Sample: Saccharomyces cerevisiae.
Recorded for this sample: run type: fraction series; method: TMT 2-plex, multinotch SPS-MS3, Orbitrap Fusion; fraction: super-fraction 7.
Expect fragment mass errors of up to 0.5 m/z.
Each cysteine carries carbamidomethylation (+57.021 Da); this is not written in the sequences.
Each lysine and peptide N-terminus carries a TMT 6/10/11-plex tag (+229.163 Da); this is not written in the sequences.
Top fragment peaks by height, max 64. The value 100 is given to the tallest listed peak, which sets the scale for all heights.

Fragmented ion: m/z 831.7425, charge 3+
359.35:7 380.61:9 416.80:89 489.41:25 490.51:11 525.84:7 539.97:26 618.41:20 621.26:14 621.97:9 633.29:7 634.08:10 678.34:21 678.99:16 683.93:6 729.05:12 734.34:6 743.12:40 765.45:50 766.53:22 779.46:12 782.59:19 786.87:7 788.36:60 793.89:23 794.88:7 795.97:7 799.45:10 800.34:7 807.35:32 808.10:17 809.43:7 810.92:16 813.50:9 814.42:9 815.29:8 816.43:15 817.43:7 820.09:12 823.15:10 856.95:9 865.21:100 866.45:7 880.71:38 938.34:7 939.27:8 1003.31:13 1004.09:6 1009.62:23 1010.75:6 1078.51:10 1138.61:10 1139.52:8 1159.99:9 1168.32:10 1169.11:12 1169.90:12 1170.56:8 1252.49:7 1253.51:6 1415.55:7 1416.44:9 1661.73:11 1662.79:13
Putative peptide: RCGNDFVYNEEDFEKL
Estimated confidence: confident
Other candidates: nothing close
Formula: C104[13C]8H167N25[15N]2O35S
Bond coverage: 11 of 15
Taxon: Saccharomyces cerevisiae
Peaks accounted for: 359.35 (b4++) | 416.80 (b5++) | 489.41 (y2) | 539.97 (b7++) | 618.41 (y3) | 621.26 (b8++) | 678.34 (b9++) | 743.12 (b10++) | 765.45 (y4) | 766.53 (y4 isotope) | 788.36 (b15+++) | 807.35 (b11++) | 814.42 (b5-H2O) | 865.21 (b12++) | 880.71 (y5) | 938.34 (b13++) | 1003.31 (b14++) | 1009.62 (y6) | 1010.75 (y6 isotope) | 1078.51 (b7) | 1138.61 (y7) | 1139.52 (y7 isotope) | 1661.73 (y11) | 1662.79 (y11 isotope)